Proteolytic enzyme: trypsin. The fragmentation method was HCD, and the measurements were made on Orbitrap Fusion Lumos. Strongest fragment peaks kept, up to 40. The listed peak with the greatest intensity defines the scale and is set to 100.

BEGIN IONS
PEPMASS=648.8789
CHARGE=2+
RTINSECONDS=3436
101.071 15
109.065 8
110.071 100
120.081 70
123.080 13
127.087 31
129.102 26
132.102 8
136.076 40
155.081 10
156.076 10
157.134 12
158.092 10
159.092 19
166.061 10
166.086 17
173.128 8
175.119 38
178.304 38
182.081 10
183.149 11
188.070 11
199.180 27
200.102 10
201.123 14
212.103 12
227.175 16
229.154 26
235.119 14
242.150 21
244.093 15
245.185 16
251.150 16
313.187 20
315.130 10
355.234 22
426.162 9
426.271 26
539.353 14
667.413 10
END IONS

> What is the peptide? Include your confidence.
ILQALQDQAAIL
Conf.: 99%

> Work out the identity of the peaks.
mz,ion
101.071,immonium Q
132.102,y1
199.180,a2
227.175,b2
245.185,y2
355.234,b3
426.271,b4
539.353,b5
667.413,b6

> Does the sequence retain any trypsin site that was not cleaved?
Zero.

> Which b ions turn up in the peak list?
b2, b3, b4, b5 and b6.

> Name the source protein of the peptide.
Ornithine aminotransferase (O3P69_018722, A0AAW0SUL5), residues 127 to 138.